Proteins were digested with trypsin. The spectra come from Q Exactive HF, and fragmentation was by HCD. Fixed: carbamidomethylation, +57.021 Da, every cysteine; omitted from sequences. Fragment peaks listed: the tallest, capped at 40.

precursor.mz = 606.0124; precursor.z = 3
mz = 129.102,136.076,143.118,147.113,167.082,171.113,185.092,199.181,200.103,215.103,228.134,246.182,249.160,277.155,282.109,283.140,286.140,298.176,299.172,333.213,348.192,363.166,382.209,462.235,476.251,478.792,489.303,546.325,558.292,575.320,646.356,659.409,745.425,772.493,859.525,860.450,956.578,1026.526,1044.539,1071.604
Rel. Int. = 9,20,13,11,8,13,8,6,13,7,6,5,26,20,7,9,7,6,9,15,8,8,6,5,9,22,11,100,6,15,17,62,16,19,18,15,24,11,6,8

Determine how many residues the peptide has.
18 residues.

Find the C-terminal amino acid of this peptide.
Residue: lysine (K).

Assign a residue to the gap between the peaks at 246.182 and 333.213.
The peaks are 87.031 apart, matching serine (S) with residue mass 87.032.

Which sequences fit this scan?
LYAQVAVDPSLIGGVSVK (prob. 0.99)

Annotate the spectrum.
  546.325 y6
  659.409 y7
  249.160 a2
  956.578 y10
  478.792 y10++
  136.076 Imm-Y
  277.155 b2
  772.493 y8
  859.525 y9
  646.356 b6
  745.425 b7
  575.320 b5
  860.450 b8
  333.213 y3
  171.113 internal VA
  143.118 internal VA-CO
  200.103 internal AQ
  489.303 y5
  1026.526 b10-H2O
  147.113 y1
  476.251 b4
  299.172 internal AQV
  129.102 y1-H2O
  363.166 internal YAQ
  167.082 internal PS-H2O
  1071.604 y11
  348.192 b3
  185.092 internal PS
  215.103 internal VD
  286.140 internal AVD
  1044.539 b10
  558.292 b5-NH3
  228.134 internal QV
  298.176 internal PSL
  246.182 y2
  462.235 internal YAQV

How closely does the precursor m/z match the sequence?
m/z (calc) = 606.0120; error = +0.6 ppm.

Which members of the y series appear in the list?
y1, y2, y3, y5, y6, y7, y8, y9, y10 and y11.